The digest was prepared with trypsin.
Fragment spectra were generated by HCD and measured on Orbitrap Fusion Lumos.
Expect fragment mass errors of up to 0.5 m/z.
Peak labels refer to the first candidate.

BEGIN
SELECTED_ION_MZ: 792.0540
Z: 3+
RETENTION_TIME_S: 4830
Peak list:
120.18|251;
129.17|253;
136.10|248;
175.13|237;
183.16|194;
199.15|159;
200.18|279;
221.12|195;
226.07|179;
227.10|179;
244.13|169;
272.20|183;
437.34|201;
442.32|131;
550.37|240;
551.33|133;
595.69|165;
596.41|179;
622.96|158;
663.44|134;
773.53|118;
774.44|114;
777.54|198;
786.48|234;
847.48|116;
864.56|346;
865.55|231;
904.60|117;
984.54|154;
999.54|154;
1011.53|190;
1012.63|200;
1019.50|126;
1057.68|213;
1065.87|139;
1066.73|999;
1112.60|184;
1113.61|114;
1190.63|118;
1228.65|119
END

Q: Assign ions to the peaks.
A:
120.18,Imm-F
136.10,Imm-Y
175.13,y1
226.07,b2-H2O
244.13,b2
437.34,y3
550.37,y4
622.96,b10-H2O^2+
663.44,y5
773.53,b6
777.54,y6
847.48,y7-NH3 or b14-H2O^2+
864.56,y7
865.55,y7 isotope
999.54,b8-NH3
1011.53,y8
1065.87,y17^2+
1112.60,y9
1113.61,y9 isotope

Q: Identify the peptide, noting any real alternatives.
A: QDPYRIENMDTFSNLLYVR (almost certain, 99%)

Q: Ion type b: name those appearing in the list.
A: b2 and b6.

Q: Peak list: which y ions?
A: y1, y3, y4, y5, y6, y7, y8, y9 and y17.

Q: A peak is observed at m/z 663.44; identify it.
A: m/z 663.44: y5, the last 5 residues (LLYVR), charge 1+.

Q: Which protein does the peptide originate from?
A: Cell division cycle protein 23 homolog (Cdc23, Q8BGZ4), residues 292 to 310.